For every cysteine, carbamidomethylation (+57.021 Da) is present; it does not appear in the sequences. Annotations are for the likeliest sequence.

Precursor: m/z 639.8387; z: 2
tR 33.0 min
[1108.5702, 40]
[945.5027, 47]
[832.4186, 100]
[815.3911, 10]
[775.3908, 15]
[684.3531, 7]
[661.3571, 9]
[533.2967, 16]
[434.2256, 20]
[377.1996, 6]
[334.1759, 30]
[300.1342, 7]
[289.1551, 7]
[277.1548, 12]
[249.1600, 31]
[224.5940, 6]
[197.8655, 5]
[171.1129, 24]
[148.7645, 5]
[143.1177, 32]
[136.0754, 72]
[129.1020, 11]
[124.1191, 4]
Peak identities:
y3 +TEK 377.1996
y4 +G 434.2256
y5 +V 533.2967
y6 +Q 661.3571
y7 +N 775.3908
y8 +G 832.4186
y9 +L 945.5027
y10 +Y 1108.5702
b2 +AV 171.1129
b3 +Y 334.1759
y1-H2O 129.1020
y8-NH3 815.3911
a2 143.1177
internal-YL-CO 249.1600
internal-YL 277.1548
immonium Y 136.0754
Top candidate: AVYLGNQVGTEK
Certainty: high
Formula: C56H91N15O19; Theoretical neutral mass: 1277.6616 Da; Precursor error: +1.0 ppm; Explained intensity: 92%; Backbone bonds with an ion: 8 of 11; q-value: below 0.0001; Organism: Toxoplasma gondii; Neutral mass: 1277.663 Da

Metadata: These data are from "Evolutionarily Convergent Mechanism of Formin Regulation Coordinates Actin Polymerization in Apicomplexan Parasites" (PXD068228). Sample source (organism): Toxoplasma gondii ME49. Enzyme used for proteolysis: trypsin. Acquisition instrument: Orbitrap Eclipse.